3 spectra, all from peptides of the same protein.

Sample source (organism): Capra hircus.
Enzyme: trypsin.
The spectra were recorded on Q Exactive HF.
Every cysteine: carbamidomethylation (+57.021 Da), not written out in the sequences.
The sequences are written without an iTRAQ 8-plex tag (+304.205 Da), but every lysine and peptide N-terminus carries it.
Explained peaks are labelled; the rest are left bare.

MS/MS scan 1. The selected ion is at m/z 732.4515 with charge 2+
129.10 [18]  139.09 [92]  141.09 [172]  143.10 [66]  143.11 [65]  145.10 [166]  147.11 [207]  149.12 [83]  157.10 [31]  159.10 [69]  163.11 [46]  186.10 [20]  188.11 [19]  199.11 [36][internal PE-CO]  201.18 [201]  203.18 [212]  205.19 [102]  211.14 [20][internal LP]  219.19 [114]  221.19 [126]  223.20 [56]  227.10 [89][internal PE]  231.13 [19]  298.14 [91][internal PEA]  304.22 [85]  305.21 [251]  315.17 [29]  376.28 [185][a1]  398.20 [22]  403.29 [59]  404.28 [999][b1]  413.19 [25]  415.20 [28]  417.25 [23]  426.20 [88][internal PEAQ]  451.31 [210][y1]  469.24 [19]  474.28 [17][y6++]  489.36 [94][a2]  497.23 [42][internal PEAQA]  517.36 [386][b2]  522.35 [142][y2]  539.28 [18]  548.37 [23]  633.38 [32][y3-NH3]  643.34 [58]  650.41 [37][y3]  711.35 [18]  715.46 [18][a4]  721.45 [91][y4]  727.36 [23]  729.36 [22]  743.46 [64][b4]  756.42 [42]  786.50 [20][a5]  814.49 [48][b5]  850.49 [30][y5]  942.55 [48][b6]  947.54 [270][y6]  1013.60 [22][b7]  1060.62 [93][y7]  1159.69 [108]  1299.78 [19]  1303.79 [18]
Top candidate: VLPEAQAK
P(correct): 0.99

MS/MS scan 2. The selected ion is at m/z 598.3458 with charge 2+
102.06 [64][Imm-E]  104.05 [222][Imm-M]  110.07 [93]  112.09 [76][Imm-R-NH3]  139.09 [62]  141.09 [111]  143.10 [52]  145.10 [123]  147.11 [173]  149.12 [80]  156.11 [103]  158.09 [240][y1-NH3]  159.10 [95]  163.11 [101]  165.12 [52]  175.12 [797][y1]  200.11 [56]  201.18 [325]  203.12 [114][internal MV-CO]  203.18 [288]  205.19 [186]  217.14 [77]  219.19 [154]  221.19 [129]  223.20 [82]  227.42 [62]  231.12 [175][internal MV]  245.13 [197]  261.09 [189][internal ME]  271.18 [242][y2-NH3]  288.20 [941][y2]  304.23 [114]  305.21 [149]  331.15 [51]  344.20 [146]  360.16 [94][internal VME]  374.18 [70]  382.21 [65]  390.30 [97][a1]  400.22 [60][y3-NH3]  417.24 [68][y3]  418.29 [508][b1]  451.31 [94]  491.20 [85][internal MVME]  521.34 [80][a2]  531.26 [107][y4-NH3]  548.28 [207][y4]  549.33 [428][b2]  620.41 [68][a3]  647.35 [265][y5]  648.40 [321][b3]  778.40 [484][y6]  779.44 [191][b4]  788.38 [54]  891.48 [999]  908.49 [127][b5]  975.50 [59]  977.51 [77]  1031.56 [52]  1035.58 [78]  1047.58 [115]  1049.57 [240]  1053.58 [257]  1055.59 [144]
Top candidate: LMVMEIR
P(correct): 0.99

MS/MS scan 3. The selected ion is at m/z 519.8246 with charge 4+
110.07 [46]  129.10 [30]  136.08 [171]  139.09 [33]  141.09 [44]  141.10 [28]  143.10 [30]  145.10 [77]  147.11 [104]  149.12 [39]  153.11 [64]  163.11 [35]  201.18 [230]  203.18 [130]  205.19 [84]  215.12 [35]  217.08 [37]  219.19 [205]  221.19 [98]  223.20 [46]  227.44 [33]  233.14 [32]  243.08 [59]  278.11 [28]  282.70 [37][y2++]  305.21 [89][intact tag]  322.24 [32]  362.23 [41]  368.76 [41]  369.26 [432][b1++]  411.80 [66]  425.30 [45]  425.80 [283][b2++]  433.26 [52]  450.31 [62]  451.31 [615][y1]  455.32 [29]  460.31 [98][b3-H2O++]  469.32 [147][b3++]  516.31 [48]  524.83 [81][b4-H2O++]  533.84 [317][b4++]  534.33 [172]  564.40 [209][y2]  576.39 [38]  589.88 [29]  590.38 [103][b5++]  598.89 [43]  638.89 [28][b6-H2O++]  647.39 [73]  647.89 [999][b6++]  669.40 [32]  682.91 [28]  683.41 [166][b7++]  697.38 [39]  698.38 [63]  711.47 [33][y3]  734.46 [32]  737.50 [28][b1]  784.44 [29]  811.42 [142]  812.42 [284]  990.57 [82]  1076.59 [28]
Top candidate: KISELDAFLK
P(correct): 0.99

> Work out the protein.
Proteasome activator complex subunit 1 (PSME1, A0A8C2NZC2).

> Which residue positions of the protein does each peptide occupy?
VLPEAQAK (6-13), KISELDAFLK (36-45), LMVMEIR (214-220).

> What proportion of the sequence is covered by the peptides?
25 of the 249 residues, or 10%.